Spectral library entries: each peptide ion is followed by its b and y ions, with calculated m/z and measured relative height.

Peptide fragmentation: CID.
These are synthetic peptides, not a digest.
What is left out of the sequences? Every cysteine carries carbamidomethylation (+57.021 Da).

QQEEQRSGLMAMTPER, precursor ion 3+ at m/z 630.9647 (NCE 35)
BEGIN PEAKS
704.340 / 100 = y(6);
502.262 / 89 = y(4);
817.885 / 78 = y(14)(2+);
401.214 / 63 = y(3);
594.277 / 50 = b(10)(2+);
835.380 / 50 = y(7);
528.757 / 31 = b(9)(2+);
753.364 / 27 = y(13)(2+);
688.842 / 25 = y(12)(2+);
503.246 / 24 = y(9)(2+);
400.188 / 21 = b(6)(2+);
418.194 / 21 = y(7)(2+);
1005.486 / 16 = y(9);
695.316 / 15 = b(12)(2+);
546.762 / 15 = y(10)(2+);
745.840 / 14 = b(13)(2+);
886.401 / 12 = b(7);
515.210 / 11 = b(4);
1092.518 / 10 = y(10);
881.914 / 9 = y(15)(2+);
472.215 / 9 = b(8)(2+);
352.673 / 8 = y(6)(2+);
858.888 / 7 = b(15)(2+);
257.124 / 6 = b(2);
317.155 / 6 = y(5)(2+);
304.162 / 5 = y(2);
799.369 / 5 = b(6);
633.302 / 4 = y(5);
386.167 / 4 = b(3);
474.736 / 4 = y(8)(2+);
1056.507 / 4 = b(9);
251.635 / 4 = y(4)(2+);
201.111 / 3 = y(3)(2+);
948.464 / 3 = y(8);
643.268 / 1 = b(5);
943.423 / 1 = b(8);
1505.720 / 1 = y(13);
1258.584 / 1 = b(11)
END PEAKS

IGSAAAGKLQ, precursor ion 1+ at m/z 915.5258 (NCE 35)
BEGIN PEAKS
769.457 / 100 = b(9);
656.373 / 34 = b(8);
445.277 / 9 = y(4);
516.314 / 8 = y(5);
587.351 / 6 = y(6);
471.256 / 5 = b(6);
745.420 / 5 = y(8);
528.278 / 4 = b(7);
388.255 / 4 = y(3);
658.388 / 3 = y(7);
802.442 / 2 = y(9);
400.219 / 2 = b(5);
260.160 / 1 = y(2);
329.182 / 1 = b(4);
258.145 / 1 = b(3)
END PEAKS

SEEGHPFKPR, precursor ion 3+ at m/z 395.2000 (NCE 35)
BEGIN PEAKS
484.259 / 100 = y(8)(2+);
217.082 / 21 = b(2);
419.738 / 13 = y(7)(2+);
322.698 / 11 = y(5)(2+);
548.780 / 6 = y(9)(2+);
540.205 / 5 = b(5);
644.388 / 3 = y(5);
346.124 / 2 = b(3);
400.267 / 1 = y(3);
272.172 / 1 = y(2);
456.714 / 1 = b(8)(2+);
547.335 / 1 = y(4);
505.241 / 1 = b(9)(2+);
175.119 / 1 = y(1);
319.132 / 1 = b(6)(2+);
274.171 / 1 = y(4)(2+);
270.606 / 1 = b(5)(2+);
403.146 / 1 = b(4);
637.258 / 1 = b(6);
784.326 / 1 = b(7);
391.227 / 1 = y(6)(2+);
912.421 / 1 = b(8)
END PEAKS

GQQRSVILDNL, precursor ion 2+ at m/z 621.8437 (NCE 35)
BEGIN PEAKS
769.432 / 100 = b(7);
557.279 / 90 = b(5);
882.516 / 80 = b(8);
474.256 / 50 = y(4);
556.296 / 44 = b(10)(2+);
656.347 / 38 = b(6);
997.543 / 32 = b(9);
587.340 / 28 = y(5);
361.172 / 26 = y(3);
246.145 / 15 = y(2);
499.275 / 12 = b(9)(2+);
441.761 / 11 = b(8)(2+);
470.247 / 9 = b(4);
529.304 / 4 = y(9)(2+);
593.333 / 4 = y(10)(2+);
773.440 / 3 = y(7);
1057.600 / 3 = y(9);
686.408 / 2 = y(6);
929.541 / 2 = y(8);
385.219 / 2 = b(7)(2+);
1111.585 / 2 = b(10);
279.143 / 1 = b(5)(2+);
186.087 / 1 = b(2);
314.146 / 1 = b(3);
465.274 / 1 = y(8)(2+)
END PEAKS

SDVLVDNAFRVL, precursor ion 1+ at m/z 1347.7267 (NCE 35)
BEGIN PEAKS
1145.668 / 100 = y(10);
719.420 / 65 = y(6);
1117.564 / 15 = b(10);
1216.632 / 8 = b(11);
834.447 / 3 = y(7);
605.377 / 2 = y(5);
814.394 / 2 = b(8);
1046.599 / 2 = y(9);
1260.695 / 1 = y(11);
933.515 / 1 = y(8);
534.340 / 1 = y(4);
961.463 / 1 = b(9);
415.219 / 1 = b(4);
743.357 / 1 = b(7);
514.287 / 1 = b(5);
629.314 / 1 = b(6);
387.271 / 1 = y(3)
END PEAKS

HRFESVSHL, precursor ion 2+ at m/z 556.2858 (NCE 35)
BEGIN PEAKS
490.738 / 100 = b(8)(2+);
756.379 / 31 = b(6);
843.411 / 25 = b(7);
542.293 / 15 = y(5);
269.161 / 14 = y(2);
356.193 / 12 = y(3);
818.404 / 10 = y(7);
294.167 / 9 = b(2);
455.261 / 7 = y(4);
422.209 / 6 = b(7)(2+);
487.756 / 3 = y(8)(2+);
570.278 / 3 = b(4);
671.336 / 3 = y(6);
409.706 / 1 = y(7)(2+);
441.236 / 1 = b(3);
228.134 / 1 = y(4)(2+)
END PEAKS

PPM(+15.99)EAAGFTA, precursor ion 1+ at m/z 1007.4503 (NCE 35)
BEGIN PEAKS
817.355 / 100 = b(8);
918.403 / 76 = b(9);
613.265 / 37 = b(6);
542.228 / 26 = b(5);
471.191 / 26 = b(4);
910.398 / 21 = y(9);
670.286 / 13 = b(7);
813.345 / 13 = y(8);
342.148 / 7 = b(3);
537.267 / 3 = y(6);
666.309 / 2 = y(7);
466.230 / 1 = y(5);
338.171 / 1 = y(3);
395.193 / 1 = y(4)
END PEAKS

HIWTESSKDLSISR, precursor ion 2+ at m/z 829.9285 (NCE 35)
BEGIN PEAKS
1408.707 / 100 = y(12);
761.399 / 51 = y(13)(2+);
704.857 / 51 = y(12)(2+);
575.351 / 48 = y(5);
642.815 / 33 = b(11)(2+);
1222.627 / 33 = y(11);
992.537 / 30 = y(9);
1084.506 / 21 = b(9);
905.505 / 17 = y(8);
690.378 / 16 = y(6);
251.150 / 16 = b(2);
699.357 / 16 = b(12)(2+);
1121.580 / 15 = y(10);
538.277 / 13 = b(4);
667.320 / 13 = b(5);
754.352 / 13 = b(6);
599.299 / 13 = b(10)(2+);
818.473 / 12 = y(7);
969.479 / 10 = b(8);
1284.622 / 9 = b(11);
462.267 / 9 = y(4);
1484.738 / 7 = b(13);
437.230 / 7 = b(3);
375.235 / 6 = y(3);
1197.590 / 6 = b(10);
742.873 / 5 = b(13)(2+);
542.757 / 5 = b(9)(2+);
262.151 / 5 = y(2);
841.384 / 4 = b(7);
421.196 / 4 = b(7)(2+);
1521.791 / 3 = y(13);
1397.706 / 2 = b(12);
485.243 / 2 = b(8)(2+);
453.256 / 2 = y(8)(2+);
561.293 / 2 = y(10)(2+)
END PEAKS

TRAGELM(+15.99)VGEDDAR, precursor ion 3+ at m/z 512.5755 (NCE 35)
BEGIN PEAKS
662.274 / 100 = y(6);
437.726 / 99 = b(8)(2+);
388.192 / 66 = b(7)(2+);
761.342 / 47 = y(7);
466.237 / 34 = b(9)(2+);
381.175 / 30 = y(7)(2+);
775.377 / 27 = b(7);
605.253 / 26 = y(5);
530.758 / 19 = b(10)(2+);
476.210 / 18 = y(4);
454.693 / 17 = y(8)(2+);
628.341 / 13 = b(6);
645.785 / 10 = b(12)(2+);
246.156 / 8 = y(2);
588.272 / 7 = b(11)(2+);
639.785 / 5 = y(12)(2+);
874.445 / 5 = b(8);
331.641 / 5 = y(6)(2+);
361.183 / 4 = y(3);
681.304 / 3 = b(13)(2+);
258.132 / 3 = b(5)(2+);
258.156 / 3 = b(2);
314.674 / 2 = b(6)(2+);
908.378 / 1 = y(8);
175.119 / 1 = y(1);
931.467 / 1 = b(9);
386.215 / 1 = b(4);
303.130 / 1 = y(5)(2+);
329.193 / 1 = b(3);
515.257 / 1 = b(5);
575.756 / 1 = y(10)(2+);
238.609 / 1 = y(4)(2+);
181.095 / 1 = y(3)(2+);
1278.563 / 1 = y(12)
END PEAKS

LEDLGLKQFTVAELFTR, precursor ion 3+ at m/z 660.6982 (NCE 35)
BEGIN PEAKS
736.399 / 100 = y(6);
423.235 / 79 = y(3);
536.319 / 54 = y(4);
779.430 / 47 = b(14)(2+);
722.888 / 46 = b(13)(2+);
622.848 / 41 = b(11)(2+);
869.480 / 40 = y(15)(2+);
835.467 / 34 = y(7);
641.350 / 27 = b(6);
755.425 / 25 = y(13)(2+);
573.314 / 22 = b(10)(2+);
852.964 / 16 = b(15)(2+);
276.167 / 14 = y(2);
903.488 / 11 = b(16)(2+);
358.161 / 10 = b(3);
936.515 / 9 = y(8);
811.967 / 9 = y(14)(2+);
665.362 / 8 = y(5);
418.237 / 8 = y(7)(2+);
1145.620 / 8 = b(10);
670.372 / 7 = y(11)(2+);
528.266 / 7 = b(5);
243.134 / 6 = b(2);
1044.572 / 6 = b(9);
726.914 / 5 = y(12)(2+);
471.245 / 5 = b(4);
1244.688 / 5 = b(11);
522.790 / 5 = b(9)(2+);
769.445 / 4 = b(7);
368.703 / 4 = y(6)(2+);
897.504 / 4 = b(8);
542.295 / 4 = y(9)(2+);
468.761 / 3 = y(8)(2+);
934.002 / 2 = y(16)(2+);
1083.583 / 2 = y(9);
606.325 / 2 = y(10)(2+);
1315.726 / 2 = b(12);
1211.642 / 1 = y(10);
385.226 / 1 = b(7)(2+);
1444.768 / 1 = b(13);
333.184 / 1 = y(5)(2+);
268.663 / 1 = y(4)(2+);
212.121 / 1 = y(3)(2+);
1339.737 / 1 = y(11)
END PEAKS

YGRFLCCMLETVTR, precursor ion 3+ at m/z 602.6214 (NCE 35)
BEGIN PEAKS
544.727 / 100 = b(8)(2+);
718.409 / 80 = y(6);
476.283 / 80 = y(4);
665.791 / 57 = b(10)(2+);
585.259 / 38 = y(9)(2+);
479.207 / 26 = b(7)(2+);
375.235 / 25 = y(3);
716.315 / 24 = b(11)(2+);
276.167 / 22 = y(2);
849.450 / 22 = y(7);
1088.447 / 15 = b(8);
637.346 / 15 = b(5);
797.376 / 13 = b(6);
399.192 / 12 = b(6)(2+);
505.244 / 11 = y(8)(2+);
1009.481 / 10 = y(8);
821.897 / 9 = y(13)(2+);
377.193 / 8 = b(3);
957.407 / 8 = b(7);
359.708 / 7 = y(6)(2+);
524.262 / 7 = b(4);
816.373 / 7 = b(13)(2+);
425.229 / 5 = y(7)(2+);
793.386 / 4 = y(12)(2+);
765.849 / 3 = b(12)(2+);
175.119 / 3 = y(1);
1201.531 / 3 = b(9);
715.335 / 3 = y(11)(2+);
319.176 / 3 = b(5)(2+);
238.645 / 2 = y(4)(2+);
641.801 / 2 = y(10)(2+);
303.166 / 2 = y(5)(2+);
605.325 / 1 = y(5);
1169.511 / 1 = y(9);
221.092 / 1 = b(2);
189.100 / 1 = b(3)(2+);
1330.574 / 1 = b(10)
END PEAKS

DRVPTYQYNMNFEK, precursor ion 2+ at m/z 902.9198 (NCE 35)
BEGIN PEAKS
845.406 / 100 = y(13)(2+);
860.426 / 37 = b(7);
1023.489 / 19 = b(8);
1658.727 / 16 = b(13);
668.307 / 14 = y(5);
945.413 / 14 = y(7);
1268.573 / 13 = b(10);
1137.532 / 13 = b(9);
782.350 / 12 = y(6);
765.346 / 12 = b(12)(2+);
537.240 / 12 = y(8)(2+);
537.267 / 12 = y(4);
569.270 / 11 = b(9)(2+);
569.304 / 11 = b(5);
1382.616 / 11 = b(11);
717.822 / 11 = y(11)(2+);
829.867 / 10 = b(13)(2+);
669.295 / 9 = y(10)(2+);
1529.684 / 9 = b(12);
423.224 / 9 = y(3);
1434.636 / 7 = y(11);
732.367 / 7 = b(6);
371.204 / 5 = b(3);
1533.704 / 5 = y(12);
473.210 / 4 = y(7)(2+);
512.248 / 3 = b(8)(2+);
691.812 / 3 = b(11)(2+);
1236.535 / 3 = y(9);
1073.472 / 3 = y(8);
276.155 / 2 = y(2);
1337.583 / 2 = y(10);
767.356 / 1 = y(12)(2+);
272.135 / 1 = b(2)
END PEAKS

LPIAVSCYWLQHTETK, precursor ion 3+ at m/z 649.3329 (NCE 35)
BEGIN PEAKS
868.427 / 100 = y(14)(2+);
811.885 / 96 = y(13)(2+);
776.367 / 43 = y(12)(2+);
726.832 / 35 = y(11)(2+);
916.954 / 28 = y(15)(2+);
849.919 / 22 = b(14)(2+);
494.334 / 9 = b(5);
615.310 / 8 = y(5);
743.368 / 8 = y(6);
248.160 / 7 = y(2);
211.144 / 7 = b(2);
856.452 / 6 = y(7);
395.265 / 5 = b(4);
683.316 / 5 = y(10)(2+);
478.251 / 5 = y(4);
324.228 / 4 = b(3);
904.460 / 3 = b(8);
785.398 / 3 = b(13)(2+);
1090.539 / 3 = b(9);
521.769 / 3 = y(8)(2+);
1042.532 / 3 = y(8);
900.443 / 2 = b(15)(2+);
603.301 / 2 = y(9)(2+);
1205.595 / 2 = y(9);
428.730 / 2 = y(7)(2+);
734.874 / 2 = b(12)(2+);
581.366 / 2 = b(6);
377.203 / 1 = y(3);
1331.682 / 1 = b(11);
372.188 / 1 = y(6)(2+);
308.158 / 1 = y(5)(2+);
741.396 / 1 = b(7);
1203.623 / 1 = b(10);
1452.658 / 1 = y(11);
1365.626 / 1 = y(10);
1622.763 / 1 = y(13)
END PEAKS